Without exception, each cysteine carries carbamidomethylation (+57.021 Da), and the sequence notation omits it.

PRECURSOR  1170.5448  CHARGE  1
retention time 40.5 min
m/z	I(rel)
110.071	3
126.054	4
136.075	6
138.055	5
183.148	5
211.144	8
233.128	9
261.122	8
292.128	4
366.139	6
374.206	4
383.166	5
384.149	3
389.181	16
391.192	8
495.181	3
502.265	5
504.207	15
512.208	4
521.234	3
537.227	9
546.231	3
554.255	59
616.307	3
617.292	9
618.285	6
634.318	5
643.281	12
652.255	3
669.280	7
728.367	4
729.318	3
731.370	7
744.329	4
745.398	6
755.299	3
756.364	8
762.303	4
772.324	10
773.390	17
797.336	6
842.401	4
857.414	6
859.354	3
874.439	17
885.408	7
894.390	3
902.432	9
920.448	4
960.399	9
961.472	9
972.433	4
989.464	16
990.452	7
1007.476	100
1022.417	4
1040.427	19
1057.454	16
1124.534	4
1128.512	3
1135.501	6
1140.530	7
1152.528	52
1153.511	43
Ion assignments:
m/z 554.26: y4
m/z 669.28: y5 +D
m/z 797.34: y6 +Q
m/z 960.40: y7 +Y
m/z 1057.45: y8 +P
m/z 211.14: b2 +IP
m/z 374.21: b3 +Y
m/z 502.27: b4 +Q
m/z 617.29: b5 +D
m/z 773.39: b6 +R
m/z 902.43: b7 +E
m/z 989.46: b8 +S
m/z 537.23: y4-NH3
m/z 652.26: y5-NH3
m/z 1040.43: y8-NH3
m/z 756.36: b6-NH3
m/z 885.41: b7-NH3
m/z 972.43: b8-NH3
m/z 183.15: a2
m/z 745.40: a6
m/z 874.44: a7
m/z 961.47: a8
m/z 1152.53: parent-H2O
m/z 1153.51: parent-NH3
m/z 233.13: internal-PY-CO
m/z 261.12: internal-PY
m/z 292.13: internal-YQ
m/z 389.18: internal-PYQ
m/z 504.21: internal-PYQD
m/z 136.08: Imm-Y
ID: IPYQDRESY, 0.99
Mods: none; Theoretical neutral mass: 1169.5353 Da; Explained intensity: 61%; Bonds covered: 8 of 8; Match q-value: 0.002; Source protein: Zinc finger protein 106 (ZNF106, Q9H2Y7); Protein positions: 109-117

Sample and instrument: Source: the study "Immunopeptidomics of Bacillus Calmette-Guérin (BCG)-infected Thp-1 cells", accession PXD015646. Sample conditions: organism: Homo sapiens infected with Mycobacterium bovis BCG; strain: THP-1; material: macrophage-like cells (PMA-differentiated); treatment: infection with BCG-GFP; extract: HLA class I-bound peptides (W6/32 immunoprecipitation); fraction: pooled even HPLC fractions. A protease was not used on the sample before the peptides were measured. The mass spectrometer used for acquisition was Orbitrap Fusion Lumos.